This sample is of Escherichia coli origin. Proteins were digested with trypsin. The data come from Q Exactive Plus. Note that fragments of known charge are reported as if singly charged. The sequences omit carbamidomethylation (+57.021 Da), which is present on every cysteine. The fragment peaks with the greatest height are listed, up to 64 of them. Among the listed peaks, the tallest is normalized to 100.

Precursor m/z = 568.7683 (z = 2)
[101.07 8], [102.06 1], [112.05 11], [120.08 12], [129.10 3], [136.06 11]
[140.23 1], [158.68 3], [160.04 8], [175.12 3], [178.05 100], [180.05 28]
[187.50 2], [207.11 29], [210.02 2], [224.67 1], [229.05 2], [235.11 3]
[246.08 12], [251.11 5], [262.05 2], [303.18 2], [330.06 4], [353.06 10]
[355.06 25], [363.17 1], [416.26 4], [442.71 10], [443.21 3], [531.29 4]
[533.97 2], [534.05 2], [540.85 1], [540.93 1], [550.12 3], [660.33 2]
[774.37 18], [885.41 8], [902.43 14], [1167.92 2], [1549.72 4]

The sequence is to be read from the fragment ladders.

At charge 2+, a precursor m/z of 568.7683 gives a neutral mass of 1135.522 Da.

y ladder as read from the C-terminus, with water plus a proton (19.018) as the base:
y1 175.12: +156.10 = R
y2 303.18: +128.06 = Q
y3 416.26: +113.08 = L/I
y4 531.29: +115.03 = D
y5 660.33: +129.04 = E
y6 774.37: +114.04 = N
y7 902.43: +128.06 = Q
Beyond the last y ion, up to the whole peptide (MH+): 234.10 = a gap, perhaps A + Y, or F + S, or H + P

b ions read from the N-terminal end; the starting point is a proton (1.007):
b2 235.11: +234.10 = a gap, perhaps A + Y, or F + S, or H + P
b3 363.17: +128.06 = Q

Combined: (234.10 Da)QNEDLQR. These steps give only the mass of each gap. I and L are not distinguished.

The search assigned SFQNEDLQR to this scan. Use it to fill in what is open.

- SF: calculated 234.100, observed 234.10
Calculated mass 1135.526 Da; observed 1135.522 Da.

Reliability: near certain
Fragment matches: 101.07 (Q immonium) | 102.06 (E immonium) | 120.08 (F immonium) | 175.12 (y1+) | 207.11 (a2+) | 235.11 (b2+) | 303.18 (y2+) | 363.17 (b3+) | 416.26 (y3+) | 442.71 (y7-H2O++) | 443.21 (y7-NH3++) | 531.29 (y4+) | 660.33 (y5+) | 774.37 (y6+) | 885.41 (y7-NH3+) | 902.43 (y7+)